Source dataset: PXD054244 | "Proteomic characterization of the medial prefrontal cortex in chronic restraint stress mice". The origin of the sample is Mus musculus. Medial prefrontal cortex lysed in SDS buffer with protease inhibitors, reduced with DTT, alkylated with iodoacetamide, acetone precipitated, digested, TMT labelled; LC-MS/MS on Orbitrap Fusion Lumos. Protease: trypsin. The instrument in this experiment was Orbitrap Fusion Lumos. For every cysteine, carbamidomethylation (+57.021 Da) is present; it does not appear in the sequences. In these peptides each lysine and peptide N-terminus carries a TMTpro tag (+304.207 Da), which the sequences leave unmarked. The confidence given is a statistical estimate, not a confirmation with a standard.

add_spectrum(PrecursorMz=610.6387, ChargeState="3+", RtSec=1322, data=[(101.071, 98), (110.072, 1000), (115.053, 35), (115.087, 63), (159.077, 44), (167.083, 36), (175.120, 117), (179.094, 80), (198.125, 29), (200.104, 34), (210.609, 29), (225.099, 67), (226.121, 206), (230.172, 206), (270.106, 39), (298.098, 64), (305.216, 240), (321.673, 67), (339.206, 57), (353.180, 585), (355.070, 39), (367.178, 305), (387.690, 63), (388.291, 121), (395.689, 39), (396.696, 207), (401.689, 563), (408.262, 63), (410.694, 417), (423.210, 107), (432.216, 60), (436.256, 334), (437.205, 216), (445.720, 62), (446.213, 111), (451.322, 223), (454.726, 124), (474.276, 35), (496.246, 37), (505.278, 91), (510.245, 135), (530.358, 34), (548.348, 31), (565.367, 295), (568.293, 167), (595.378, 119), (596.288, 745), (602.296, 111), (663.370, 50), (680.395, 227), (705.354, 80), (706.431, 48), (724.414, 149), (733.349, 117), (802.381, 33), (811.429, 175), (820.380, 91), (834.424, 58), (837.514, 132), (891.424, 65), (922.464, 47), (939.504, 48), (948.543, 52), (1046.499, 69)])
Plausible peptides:
  MCHSAQMDNK (confidence 0.99)
Modified residues: only the fixed ones | Intensity explained: 65% | Order not shown by the fragments: none
Peak identities:
ion	m/z
Imm-H	110.072
b(2)	596.288
b(4)-H2O^2+	401.689
b(4)^2+	410.694
b(1)	436.256
b(3)^2+	367.178
y(2)	565.367
tag ion	305.216
y(3)	680.395
y(1)	451.322
b(5)-H2O^2+	437.205
y(4)	811.429
a(2)	568.293
b(6)^2+	510.245
b(3)	733.349
b(5)^2+	446.213
Imm-Q	101.071
b(4)	820.380
a(3)	705.354
internal HS	225.099
b(5)	891.424
internal CH	298.098
a(1)	408.262
y(3)-NH3	663.370
y(5)	939.504
y(5)-NH3	922.464
internal SA	159.077
internal CH-CO	270.106
internal AQ	200.104
b(4)-H2O	802.381